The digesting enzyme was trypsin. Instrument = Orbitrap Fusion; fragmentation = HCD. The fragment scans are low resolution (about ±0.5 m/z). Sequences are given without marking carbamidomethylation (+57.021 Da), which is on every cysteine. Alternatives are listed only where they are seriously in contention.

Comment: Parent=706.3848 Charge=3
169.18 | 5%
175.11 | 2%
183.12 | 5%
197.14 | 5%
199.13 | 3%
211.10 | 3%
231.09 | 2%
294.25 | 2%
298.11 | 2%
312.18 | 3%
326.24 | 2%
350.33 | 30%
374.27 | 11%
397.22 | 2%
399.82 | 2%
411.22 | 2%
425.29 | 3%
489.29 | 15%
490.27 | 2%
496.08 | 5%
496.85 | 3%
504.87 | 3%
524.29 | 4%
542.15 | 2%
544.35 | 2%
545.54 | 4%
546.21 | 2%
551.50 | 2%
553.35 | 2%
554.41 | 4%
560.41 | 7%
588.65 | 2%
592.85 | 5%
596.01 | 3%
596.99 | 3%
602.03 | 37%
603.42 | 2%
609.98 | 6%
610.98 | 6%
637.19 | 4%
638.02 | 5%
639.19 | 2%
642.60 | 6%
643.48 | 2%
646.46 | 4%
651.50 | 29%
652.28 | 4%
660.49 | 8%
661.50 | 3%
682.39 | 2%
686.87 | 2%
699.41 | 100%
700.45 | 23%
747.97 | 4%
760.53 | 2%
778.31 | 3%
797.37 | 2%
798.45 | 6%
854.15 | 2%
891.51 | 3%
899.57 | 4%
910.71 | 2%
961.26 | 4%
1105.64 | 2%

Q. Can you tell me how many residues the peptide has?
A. Length: 21 residues.

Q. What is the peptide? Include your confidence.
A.
- VPTLIVHGTGDQTVPIDAAGR [0.99]

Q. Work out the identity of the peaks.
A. {"y1": 175.11, "y4": 374.27, "y5": 489.29, "y7": 699.41, "y7++": 350.33, "y8": 798.45, "y15++": 747.97, "y16++": 797.37, "y17++": 854.15, "y19++": 961.26, "b2": 197.14, "b3": 298.11, "b4": 411.22, "b5": 524.29, "b7": 760.53, "b12++": 609.98, "b13++": 660.49, "a2": 169.18, "y5 iso1": 490.27, "y7 iso1": 700.45}

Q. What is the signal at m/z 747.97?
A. Ion: y15++. m/z: 747.97. Corresponds to the last 15 residues (HGTGDQTVPIDAAGR), charge 2+.

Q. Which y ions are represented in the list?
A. y1, y4, y5, y7, y8, y15, y16, y17 and y19.